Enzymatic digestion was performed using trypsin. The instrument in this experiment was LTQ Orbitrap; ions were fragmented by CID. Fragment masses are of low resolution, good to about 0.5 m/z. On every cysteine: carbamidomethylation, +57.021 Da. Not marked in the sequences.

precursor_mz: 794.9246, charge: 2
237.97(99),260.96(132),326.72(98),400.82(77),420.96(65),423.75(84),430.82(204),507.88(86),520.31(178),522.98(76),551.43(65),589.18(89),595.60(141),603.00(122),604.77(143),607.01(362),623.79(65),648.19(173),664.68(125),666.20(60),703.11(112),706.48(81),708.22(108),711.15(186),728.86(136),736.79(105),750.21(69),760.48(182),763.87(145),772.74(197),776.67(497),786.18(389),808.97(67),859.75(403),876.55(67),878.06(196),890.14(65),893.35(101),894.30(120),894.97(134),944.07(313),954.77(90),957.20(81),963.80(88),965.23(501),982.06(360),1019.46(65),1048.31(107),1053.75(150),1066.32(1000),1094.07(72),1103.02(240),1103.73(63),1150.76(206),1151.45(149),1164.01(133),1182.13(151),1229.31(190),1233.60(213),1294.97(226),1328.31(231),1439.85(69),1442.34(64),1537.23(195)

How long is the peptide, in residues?
It has 14 residues.

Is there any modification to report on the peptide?
Yes. Modification entry: oxidation on M13.

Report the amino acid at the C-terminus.
Lysine, written K.

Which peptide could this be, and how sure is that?
  LFYVTSGDVSLIM(+15.99)K: 99%

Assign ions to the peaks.
607.01 = y5, 878.06 = y8, 965.23 = y9, 1066.32 = y10, 1328.31 = y12, 664.68 = y12²⁺, 260.96 = b2, 423.75 = b3, 522.98 = b4, 711.15 = b6, 982.06 = b9, 1182.13 = b11, 1442.34 = b13, 1048.31 = y10-H2O, 750.21 = b7-H2O

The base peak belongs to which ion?
m/z 1066.32 is y10: the last 10 residues (TSGDVSLIMK), charge 1+.